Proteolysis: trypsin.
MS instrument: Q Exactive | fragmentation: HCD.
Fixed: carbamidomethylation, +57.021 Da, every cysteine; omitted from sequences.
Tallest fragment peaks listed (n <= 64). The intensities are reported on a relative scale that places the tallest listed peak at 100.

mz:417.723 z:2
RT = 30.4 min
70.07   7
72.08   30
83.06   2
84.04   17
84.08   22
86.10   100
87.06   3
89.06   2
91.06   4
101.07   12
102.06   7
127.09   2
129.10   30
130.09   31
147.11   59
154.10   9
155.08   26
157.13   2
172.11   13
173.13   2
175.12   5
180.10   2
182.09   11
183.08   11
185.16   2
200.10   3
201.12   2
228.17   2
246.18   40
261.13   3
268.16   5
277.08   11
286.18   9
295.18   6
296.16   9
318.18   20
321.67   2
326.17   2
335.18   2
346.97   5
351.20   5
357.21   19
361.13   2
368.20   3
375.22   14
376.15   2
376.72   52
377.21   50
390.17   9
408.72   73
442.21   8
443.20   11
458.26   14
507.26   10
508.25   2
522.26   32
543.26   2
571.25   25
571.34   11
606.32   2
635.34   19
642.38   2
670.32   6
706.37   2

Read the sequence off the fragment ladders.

Precursor m/z 417.723 at 2+ works out to 833.431 Da neutral mass.

y ladder, starting at 19.018 for water plus a proton, read from the C-terminus:
y1 147.11: +128.09 = K
y2 246.18: +99.07 = V
y3 375.22: +129.04 = E
y4 522.26: +147.04 = M(+15.99)
y5 635.34: +113.08 = L/I
y6 706.37: +71.03 = A
From the end of the y ladder to the whole peptide (MH+): 128.07 = Q

The peptide QALM[+15.9949]EVK is the match, with a theoretical mass of 833.432 Da. Note that the steps do not separate L from I.

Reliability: 99%
What each peak is: 72.08 -> imm V, 84.04 -> imm E-H2O, 84.08 -> imm K-NH3, 86.10 -> imm L/I, 101.07 -> a1, 102.06 -> imm E, 129.10 -> y1-H2O, 130.09 -> y1-NH3, 147.11 -> y1, 172.11 -> a2, 182.09 -> b2-H2O, 183.08 -> b2-NH3, 200.10 -> b2, 228.17 -> y2-H2O, 246.18 -> y2, 261.13 -> internal LM[+15.9949], 277.08 -> internal M[+15.9949]E, 286.18 -> y5-CH4SO 2+, 295.18 -> b3-H2O, 296.16 -> b3-NH3, 318.18 -> y5 2+, 357.21 -> y3-H2O, 375.22 -> y3, 376.15 -> internal M[+15.9949]EV, 390.17 -> internal LM[+15.9949]E, 408.72 -> precursor-H2O 2+, 442.21 -> b4-H2O, 443.20 -> b4-NH3, 458.26 -> y4-CH4SO, 522.26 -> y4, 571.25 -> b5-H2O, 571.34 -> y5-CH4SO, 635.34 -> y5, 642.38 -> y6-CH4SO, 670.32 -> b6-H2O, 706.37 -> y6